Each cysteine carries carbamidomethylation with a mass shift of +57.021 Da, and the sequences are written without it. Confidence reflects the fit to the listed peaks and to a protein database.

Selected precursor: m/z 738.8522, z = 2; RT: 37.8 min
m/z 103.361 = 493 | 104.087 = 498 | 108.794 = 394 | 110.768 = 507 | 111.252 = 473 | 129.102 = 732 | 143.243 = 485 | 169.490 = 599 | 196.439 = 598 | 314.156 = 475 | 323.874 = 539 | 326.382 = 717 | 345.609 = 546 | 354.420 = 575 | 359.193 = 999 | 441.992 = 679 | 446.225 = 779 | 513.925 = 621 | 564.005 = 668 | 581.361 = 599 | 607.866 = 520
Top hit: SPDDPSRYISPDK (0.60)
Precursor neutral mass: 1475.690 Da
Ions assigned: 129.102 (y1-H2O+), 359.193 (y3+), 446.225 (y4+)

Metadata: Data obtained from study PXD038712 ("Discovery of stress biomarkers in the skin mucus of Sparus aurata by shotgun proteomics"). Sample origin: Sparus aurata. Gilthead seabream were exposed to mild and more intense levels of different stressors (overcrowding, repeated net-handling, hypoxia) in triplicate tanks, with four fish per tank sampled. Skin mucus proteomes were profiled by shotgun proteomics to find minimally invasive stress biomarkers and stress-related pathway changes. Digestion protease: trypsin. Instrument used: Q Exactive.